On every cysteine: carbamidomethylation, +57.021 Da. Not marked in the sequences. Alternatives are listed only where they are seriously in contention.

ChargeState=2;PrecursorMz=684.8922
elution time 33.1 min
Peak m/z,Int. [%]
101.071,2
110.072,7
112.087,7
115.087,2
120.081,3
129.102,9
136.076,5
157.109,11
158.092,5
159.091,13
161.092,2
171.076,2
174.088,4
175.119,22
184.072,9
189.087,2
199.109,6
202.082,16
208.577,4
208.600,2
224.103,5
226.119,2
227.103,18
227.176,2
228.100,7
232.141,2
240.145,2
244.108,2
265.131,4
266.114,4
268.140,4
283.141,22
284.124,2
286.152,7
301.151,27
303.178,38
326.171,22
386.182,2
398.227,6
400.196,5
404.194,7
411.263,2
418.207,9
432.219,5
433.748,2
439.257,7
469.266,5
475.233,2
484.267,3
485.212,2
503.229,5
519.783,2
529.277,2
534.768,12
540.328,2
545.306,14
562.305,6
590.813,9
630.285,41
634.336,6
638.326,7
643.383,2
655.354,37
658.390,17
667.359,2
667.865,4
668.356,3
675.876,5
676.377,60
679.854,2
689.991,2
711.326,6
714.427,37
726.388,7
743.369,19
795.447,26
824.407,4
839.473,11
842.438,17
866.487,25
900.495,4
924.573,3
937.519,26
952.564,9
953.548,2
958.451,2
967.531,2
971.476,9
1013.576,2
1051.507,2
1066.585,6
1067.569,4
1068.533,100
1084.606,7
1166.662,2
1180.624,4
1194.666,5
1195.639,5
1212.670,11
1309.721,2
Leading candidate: RQALADALLNQR, probability 99%
Mods: none
Chemical formula: C57H101N21O18
Error: +4.7 ppm
Backbone bonds with an ion: 11 of 11
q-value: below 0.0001
Observed mass: 1367.770 Da
Order taken from the database: none
Matched peaks: [(101.07, "imm Q"), (112.09, "imm R-NH3"), (157.11, "y(1)-H2O"), (158.09, "y(1)-NH3"), (175.12, "y(1)"), (268.14, "b(2)-NH3"), (286.15, "y(2)-NH3"), (303.18, "y(2)"), (400.20, "y(3)-NH3"), (540.33, "b(5)"), (638.33, "b(6)-NH3"), (643.38, "y(5)"), (655.35, "b(6)"), (675.88, "prec-H2O++"), (676.38, "prec-NH3++"), (714.43, "y(6)"), (726.39, "b(7)"), (839.47, "b(8)"), (900.50, "y(8)"), (952.56, "b(9)"), (1013.58, "y(9)"), (1066.59, "b(10)"), (1067.57, "y(10)-NH3"), (1084.61, "y(10)"), (1166.66, "a(11)"), (1194.67, "b(11)"), (1195.64, "y(11)-NH3"), (1212.67, "y(11)")]

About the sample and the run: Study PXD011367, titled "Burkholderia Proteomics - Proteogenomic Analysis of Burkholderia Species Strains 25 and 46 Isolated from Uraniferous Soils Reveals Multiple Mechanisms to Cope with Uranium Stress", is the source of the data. Taxonomy: Burkholderia sp. H5.7(2011). Experimental condition: strain: SRS-46; genome: SAMN08567954; material: cells; treatment: untreated (no uranium); dose: 0 µM uranium; time: 1 day; medium: 4 M medium with 0.04% yeast extract. Proteins were proteolysed with trypsin. MS/MS acquired on Q Exactive.